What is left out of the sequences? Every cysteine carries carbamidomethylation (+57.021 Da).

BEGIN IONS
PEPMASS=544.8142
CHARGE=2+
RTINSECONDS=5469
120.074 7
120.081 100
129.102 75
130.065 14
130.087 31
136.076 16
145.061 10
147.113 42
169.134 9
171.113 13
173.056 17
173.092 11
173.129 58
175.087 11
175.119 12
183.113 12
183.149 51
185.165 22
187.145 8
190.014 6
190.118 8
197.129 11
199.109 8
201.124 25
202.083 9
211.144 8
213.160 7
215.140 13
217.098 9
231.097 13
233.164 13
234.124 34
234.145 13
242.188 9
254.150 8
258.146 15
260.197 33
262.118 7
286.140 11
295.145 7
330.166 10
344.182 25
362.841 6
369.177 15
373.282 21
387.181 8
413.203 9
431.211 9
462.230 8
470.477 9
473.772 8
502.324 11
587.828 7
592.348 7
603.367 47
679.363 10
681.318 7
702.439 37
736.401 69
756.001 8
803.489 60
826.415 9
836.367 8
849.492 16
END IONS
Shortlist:
1. DGLTVTELLK | 99%
PTMs: none
Elemental formula: C48H85N11O17
Calculated monoisotopic mass: 1087.6125 Da
Precursor error: +1.2 ppm
Share of listed intensity explained: 39%
Bond coverage: 8 of 9
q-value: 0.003
Precursor neutral mass: 1087.614 Da
Fragment annotation: y1 at 147.113, y2 at 260.197, y3 at 373.282, y4 at 502.324, y5 at 603.367, y6 at 702.439, y7 at 803.489, b2 at 173.056, b3 at 286.140, y1-H2O at 129.102, y1-NH3 at 130.087, y2-H2O at 242.188, b4-H2O at 369.177, a2 at 145.061, a3 at 258.146, VTE internal at 330.166, TEL internal at 344.182, TVTE internal at 431.211

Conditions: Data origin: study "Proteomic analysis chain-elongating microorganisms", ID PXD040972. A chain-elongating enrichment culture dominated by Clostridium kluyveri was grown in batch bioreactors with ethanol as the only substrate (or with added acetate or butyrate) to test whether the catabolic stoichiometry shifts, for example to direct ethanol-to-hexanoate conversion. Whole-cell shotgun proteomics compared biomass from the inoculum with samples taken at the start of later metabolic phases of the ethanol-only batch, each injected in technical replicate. The sample: organism: Clostridium kluyveri-dominated enrichment culture; material: cell pellet; medium: mineral medium. Enzyme used for proteolysis: trypsin. MS instrument: Q Exactive | fragmentation: HCD.